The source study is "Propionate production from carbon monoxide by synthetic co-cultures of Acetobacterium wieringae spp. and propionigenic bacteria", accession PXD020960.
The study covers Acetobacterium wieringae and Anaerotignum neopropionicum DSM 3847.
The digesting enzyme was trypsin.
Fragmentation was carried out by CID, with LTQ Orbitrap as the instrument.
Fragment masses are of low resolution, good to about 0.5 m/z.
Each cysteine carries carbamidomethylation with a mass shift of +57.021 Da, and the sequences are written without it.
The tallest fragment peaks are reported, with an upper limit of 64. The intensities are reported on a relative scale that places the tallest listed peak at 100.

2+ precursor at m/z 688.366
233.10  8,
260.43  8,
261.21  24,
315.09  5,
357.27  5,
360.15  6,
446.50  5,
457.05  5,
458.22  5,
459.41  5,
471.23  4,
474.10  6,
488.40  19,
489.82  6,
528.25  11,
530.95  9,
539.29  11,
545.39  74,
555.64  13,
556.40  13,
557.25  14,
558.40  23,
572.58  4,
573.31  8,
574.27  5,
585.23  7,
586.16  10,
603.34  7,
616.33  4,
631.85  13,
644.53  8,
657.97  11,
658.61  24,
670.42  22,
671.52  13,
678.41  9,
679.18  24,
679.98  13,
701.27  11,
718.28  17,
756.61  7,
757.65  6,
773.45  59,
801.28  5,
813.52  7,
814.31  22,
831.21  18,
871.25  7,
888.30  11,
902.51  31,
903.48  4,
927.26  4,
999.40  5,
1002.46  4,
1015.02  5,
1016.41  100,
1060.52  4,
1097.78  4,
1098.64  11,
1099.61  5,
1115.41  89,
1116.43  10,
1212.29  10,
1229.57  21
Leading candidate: IFVNEDIGNNIK (confidence 99%)
Mods: none; Chemical formula: C61H98N16O20; Calculated mass: 1374.7143 Da; Matched intensity: 74%; Cleavages seen: 11 of 11; Neutral mass: 1374.717 Da; Residues the ladder does not order: none
Identified fragments: 233.10 = a(2), 260.43 = y(2), 261.21 = b(2), 357.27 = y(3)-NH3, 360.15 = b(3), 457.05 = b(4)-NH3, 471.23 = y(4)-NH3, 474.10 = b(4), 488.40 = y(4), 528.25 = y(5)-NH3, 545.39 = y(5), 558.40 = y(10) 2+, 585.23 = b(5)-H2O, 586.16 = b(5)-NH3, 603.34 = b(5), 631.85 = y(11) 2+, 658.61 = y(6), 679.18 = parent-H2O 2+, 701.27 = b(6)-NH3, 718.28 = b(6), 773.45 = y(7), 813.52 = b(7)-H2O, 814.31 = b(7)-NH3, 831.21 = b(7), 888.30 = b(8), 902.51 = y(8), 903.48 = y(8) isotope, 999.40 = y(9)-NH3, 1002.46 = b(9), 1016.41 = y(9), 1098.64 = b(10)-H2O or y(10)-NH3, 1115.41 = y(10), 1229.57 = b(11)